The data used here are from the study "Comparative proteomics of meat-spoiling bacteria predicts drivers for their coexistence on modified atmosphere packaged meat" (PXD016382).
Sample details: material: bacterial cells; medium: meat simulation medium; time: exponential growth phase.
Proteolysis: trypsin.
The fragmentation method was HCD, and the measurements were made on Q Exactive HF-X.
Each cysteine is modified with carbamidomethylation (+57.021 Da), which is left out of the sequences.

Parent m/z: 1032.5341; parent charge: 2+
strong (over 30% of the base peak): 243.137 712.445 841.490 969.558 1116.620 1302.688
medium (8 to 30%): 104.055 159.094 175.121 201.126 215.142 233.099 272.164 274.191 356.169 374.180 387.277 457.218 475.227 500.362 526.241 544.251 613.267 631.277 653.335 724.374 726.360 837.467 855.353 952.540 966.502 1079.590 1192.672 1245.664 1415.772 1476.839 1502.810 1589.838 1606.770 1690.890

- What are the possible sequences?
  ELMTSSLGEFQEPDLLVR - 0.99

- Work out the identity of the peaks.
  104.06 immonium M; 175.12 y1; 201.13 SL internal; 215.14 a2; 233.10 MT internal; 243.14 b2; 274.19 y2; 356.17 b3-H2O; 374.18 b3; 387.28 y3; 457.22 b4-H2O; 475.23 b4; 500.36 y4; 544.25 b5-H2O; 712.45 y6; 841.49 y7; 969.56 y8; 1116.62 y9; 1245.66 y10; 1302.69 y11; 1415.77 y12; 1502.81 y13; 1589.84 y14; 1690.89 y15
Probable co-eluting peptide: ENESEGNILIELANQTYK, 2+, precursor 1033.02. Ions: 653.34 y5; 724.37 y6; 966.50 y8; 1079.59 y9; 1192.67 y10